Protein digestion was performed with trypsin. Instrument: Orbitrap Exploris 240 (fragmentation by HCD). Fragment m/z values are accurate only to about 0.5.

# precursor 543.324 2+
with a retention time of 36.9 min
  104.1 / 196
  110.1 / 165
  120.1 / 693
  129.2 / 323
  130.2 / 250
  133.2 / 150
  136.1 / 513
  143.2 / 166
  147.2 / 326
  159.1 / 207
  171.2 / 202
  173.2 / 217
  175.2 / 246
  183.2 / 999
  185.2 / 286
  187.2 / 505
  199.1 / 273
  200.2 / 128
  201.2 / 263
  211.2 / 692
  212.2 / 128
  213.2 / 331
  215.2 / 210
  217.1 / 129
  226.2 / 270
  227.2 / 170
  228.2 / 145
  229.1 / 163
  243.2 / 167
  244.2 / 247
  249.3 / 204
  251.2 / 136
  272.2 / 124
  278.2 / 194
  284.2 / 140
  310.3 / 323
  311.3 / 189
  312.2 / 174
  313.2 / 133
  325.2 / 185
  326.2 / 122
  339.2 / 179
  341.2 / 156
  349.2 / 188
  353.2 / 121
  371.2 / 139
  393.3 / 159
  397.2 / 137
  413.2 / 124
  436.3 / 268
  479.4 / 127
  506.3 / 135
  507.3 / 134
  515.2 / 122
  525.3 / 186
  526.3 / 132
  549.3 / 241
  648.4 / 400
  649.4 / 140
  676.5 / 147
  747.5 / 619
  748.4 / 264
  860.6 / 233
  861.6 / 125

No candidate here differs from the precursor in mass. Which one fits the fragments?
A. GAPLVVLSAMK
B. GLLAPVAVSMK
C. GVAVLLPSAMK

Candidate A.

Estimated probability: 99%
Fragment annotation:
ion	m/z
y1	147.2
y2	278.2
y3	349.2
y4	436.3
y5	549.3
y6	648.4
y7	747.5
y8	860.6
y9(2+)	479.4
b3	226.2
b4	339.2
b2 or y1-H2O	129.2
imm(M)	104.1
y6 M+1	649.4
y7 M+1	748.4
y8 M+1	861.6